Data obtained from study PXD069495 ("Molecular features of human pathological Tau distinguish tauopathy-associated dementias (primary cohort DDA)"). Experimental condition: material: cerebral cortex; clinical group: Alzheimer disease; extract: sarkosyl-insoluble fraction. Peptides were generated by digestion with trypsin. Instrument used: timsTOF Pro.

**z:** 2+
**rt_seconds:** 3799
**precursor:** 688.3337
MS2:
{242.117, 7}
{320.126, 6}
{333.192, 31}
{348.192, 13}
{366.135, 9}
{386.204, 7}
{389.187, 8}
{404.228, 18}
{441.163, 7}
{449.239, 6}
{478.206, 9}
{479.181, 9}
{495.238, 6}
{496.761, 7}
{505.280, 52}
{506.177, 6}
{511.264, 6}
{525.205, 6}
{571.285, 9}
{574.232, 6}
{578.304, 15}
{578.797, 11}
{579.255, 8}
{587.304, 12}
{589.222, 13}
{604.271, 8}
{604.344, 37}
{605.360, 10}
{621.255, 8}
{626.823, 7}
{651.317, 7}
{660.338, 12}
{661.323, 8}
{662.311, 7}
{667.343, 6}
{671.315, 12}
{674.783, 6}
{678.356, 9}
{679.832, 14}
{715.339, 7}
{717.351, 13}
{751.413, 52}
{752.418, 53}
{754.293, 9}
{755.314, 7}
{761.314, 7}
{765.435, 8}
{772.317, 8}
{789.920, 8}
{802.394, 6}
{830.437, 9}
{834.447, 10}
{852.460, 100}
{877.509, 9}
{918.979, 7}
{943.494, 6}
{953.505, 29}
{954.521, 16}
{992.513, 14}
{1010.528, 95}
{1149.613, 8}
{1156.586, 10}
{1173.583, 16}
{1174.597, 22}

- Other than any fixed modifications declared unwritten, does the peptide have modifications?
  No, none to report.

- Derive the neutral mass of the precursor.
  Mass (neutral) 1374.653 Da, computed as (m/z − 1.00728) × 2.

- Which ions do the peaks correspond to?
  y2 333.192; y3 404.228; y4 505.280; y5 604.344; y6 751.413; y7 852.460; y8 953.505; y9 1010.528; y10 1173.583; y10²⁺ 587.304; b3 366.135; b7 772.317; y7-H2O 834.447; y9-H2O 992.513; y9-H2O²⁺ 496.761; y10-H2O²⁺ 578.304; b7-H2O 754.293; internal TFV 348.192; internal TTFV 449.239

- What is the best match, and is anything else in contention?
  1) SDYGTTFVTAWK (0.99)

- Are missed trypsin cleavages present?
  There are none.

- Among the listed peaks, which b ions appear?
  b3 and b7.